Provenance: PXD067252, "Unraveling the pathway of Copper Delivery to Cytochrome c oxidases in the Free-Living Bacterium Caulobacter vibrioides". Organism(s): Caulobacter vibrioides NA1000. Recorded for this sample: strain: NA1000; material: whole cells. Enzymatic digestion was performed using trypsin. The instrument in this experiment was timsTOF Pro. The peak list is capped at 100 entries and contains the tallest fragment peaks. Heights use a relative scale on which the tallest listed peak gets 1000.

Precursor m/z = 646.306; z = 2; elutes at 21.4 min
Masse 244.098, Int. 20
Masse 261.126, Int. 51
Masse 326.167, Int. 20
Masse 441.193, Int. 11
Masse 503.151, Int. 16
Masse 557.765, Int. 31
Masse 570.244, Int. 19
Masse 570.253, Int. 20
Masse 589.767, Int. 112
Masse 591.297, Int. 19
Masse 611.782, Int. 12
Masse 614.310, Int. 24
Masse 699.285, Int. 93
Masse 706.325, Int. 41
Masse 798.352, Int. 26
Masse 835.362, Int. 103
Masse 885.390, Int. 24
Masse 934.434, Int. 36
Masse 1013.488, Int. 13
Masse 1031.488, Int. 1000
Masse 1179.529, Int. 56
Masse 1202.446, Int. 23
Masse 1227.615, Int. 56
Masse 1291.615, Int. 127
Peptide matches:
1. IM(+15.99)PVEDEEVSK, almost certain
Modifications: oxidation on M2
Formula: C54H90N12O22S
Calculated monoisotopic mass: 1290.6013 Da
Protein: Dihydrolipoyl dehydrogenase (CCNA_01805, A0A0H3C955)
Residues: 213-223
Taxon: Caulobacter vibrioides
Neutral mass: 1290.597 Da
Order taken from the database: E7-K11
Fragment matches:
| m/z | ion |
|---|---|
| 591.297 | y5 |
| 706.325 | y6 |
| 835.362 | y7 |
| 934.434 | y8 |
| 1031.488 | y9 |
| 589.767 | y10++ |
| 261.126 | b2 |
| 557.765 | y10-CH4SO++ |
| 614.310 | parent-CH4SO++ |
| 699.285 | PVEDEE internal |